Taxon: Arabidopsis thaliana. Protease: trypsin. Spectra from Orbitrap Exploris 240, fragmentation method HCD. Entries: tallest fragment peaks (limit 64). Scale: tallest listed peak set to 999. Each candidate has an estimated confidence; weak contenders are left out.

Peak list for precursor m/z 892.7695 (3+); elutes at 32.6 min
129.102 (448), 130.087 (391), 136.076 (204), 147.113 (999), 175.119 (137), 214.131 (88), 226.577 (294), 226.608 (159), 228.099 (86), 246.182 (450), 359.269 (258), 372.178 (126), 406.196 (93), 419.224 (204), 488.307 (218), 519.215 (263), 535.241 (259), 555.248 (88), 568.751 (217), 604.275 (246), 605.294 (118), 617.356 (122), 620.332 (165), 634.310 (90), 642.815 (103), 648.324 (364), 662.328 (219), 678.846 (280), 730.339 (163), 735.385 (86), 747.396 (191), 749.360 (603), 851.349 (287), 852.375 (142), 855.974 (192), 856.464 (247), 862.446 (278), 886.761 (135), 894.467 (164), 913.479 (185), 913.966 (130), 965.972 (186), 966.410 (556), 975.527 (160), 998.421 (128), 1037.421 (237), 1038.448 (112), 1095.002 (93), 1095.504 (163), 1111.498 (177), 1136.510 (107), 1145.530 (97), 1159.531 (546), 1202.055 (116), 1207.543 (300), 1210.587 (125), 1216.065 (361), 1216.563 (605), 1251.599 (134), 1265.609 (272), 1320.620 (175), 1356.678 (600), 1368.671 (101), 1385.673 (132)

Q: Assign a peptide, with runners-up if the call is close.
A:
#1 GRGGSTGYDN(deam)AVALPAGGRGDEEELVK (98%)

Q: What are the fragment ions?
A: y1 at 147.113 | y2 at 246.182 | y3 at 359.269 | y4 at 488.307 | y5 at 617.356 | y13 at 1356.678 | y13^2 at 678.846 | y14^2 at 735.385 | y17^2 at 855.974 | y18^2 at 913.479 | b2 at 214.131 | b9 at 851.349 | b10 at 966.410 | b11 at 1037.421 | b11^2 at 519.215 | b12 at 1136.510 | b12^2 at 568.751 | b13 at 1207.543 | b13^2 at 604.275 | b14 at 1320.620 | b21^2 at 965.972 | b23^2 at 1095.002 | b24^2 at 1159.531 | b25^2 at 1216.065 | b26^2 at 1265.609 | y1-H2O at 129.102 | y1-NH3 at 130.087 | prec-H2O^3 at 886.761 | int EEL at 372.178 | Y immonium at 136.076 | b23^2 13C at 1095.504 | b25^2 13C at 1216.563

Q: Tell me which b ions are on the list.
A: b2, b9, b10, b11, b12, b13, b14, b21, b23, b24, b25 and b26.

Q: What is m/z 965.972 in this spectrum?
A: The annotation at m/z 965.972 is b21^2, which stands for the first 21 residues (GRGGSTGYDNAVALPAGGRGD), charge 2+.